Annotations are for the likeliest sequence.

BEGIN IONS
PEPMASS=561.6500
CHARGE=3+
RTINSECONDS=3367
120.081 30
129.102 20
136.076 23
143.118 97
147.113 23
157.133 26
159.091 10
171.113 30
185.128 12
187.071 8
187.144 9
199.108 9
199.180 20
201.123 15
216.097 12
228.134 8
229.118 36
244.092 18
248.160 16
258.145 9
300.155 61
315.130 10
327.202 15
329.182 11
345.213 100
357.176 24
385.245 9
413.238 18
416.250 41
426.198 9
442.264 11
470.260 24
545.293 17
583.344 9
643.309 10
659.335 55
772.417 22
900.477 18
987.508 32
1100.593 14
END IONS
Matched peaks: 147.11 [y1 +K], 248.16 [y2 +T], 345.21 [y3 +P], 416.25 [y4 +A], 545.29 [y5 +E], 659.34 [y6 +N], 772.42 [y7 +I], 900.48 [y9 +GA], 987.51 [y10 +S], 1100.59 [y11 +L], 171.11 [b2 +GI], 470.26 [b5 +IDA], 583.34 [b6 +I], 129.10 [y1-H2O], 327.20 [y3-H2O], 143.12 [a2], 442.26 [a5], 157.13 [int. AI-CO], 185.13 [int. AI], 187.07 [int. DA], 199.11 [int. PT], 201.12 [int. LS], 216.10 [int. SGA], 228.13 [int. IN], 229.12 [int. ID], 244.09 [int. NE], 258.15 [int. LSG], 300.16 [int. IDA], 315.13 [int. NEA], 329.18 [int. LSGA], 357.18 [int. INE], 385.25 [int. AILS], 413.24 [int. IIDA]
Matches: {"GIIDAILSGAINEAPTK": "high"}
Elemental formula: C74H127N19O25; Monoisotopic mass: 1681.9251 Da; Mass error: +1.9 ppm; Matched intensity: 88%; Cleavages seen: 12 of 16; Measured neutral mass: 1681.928 Da

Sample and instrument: Protease for the digest: trypsin. Instrument: Q Exactive, HCD.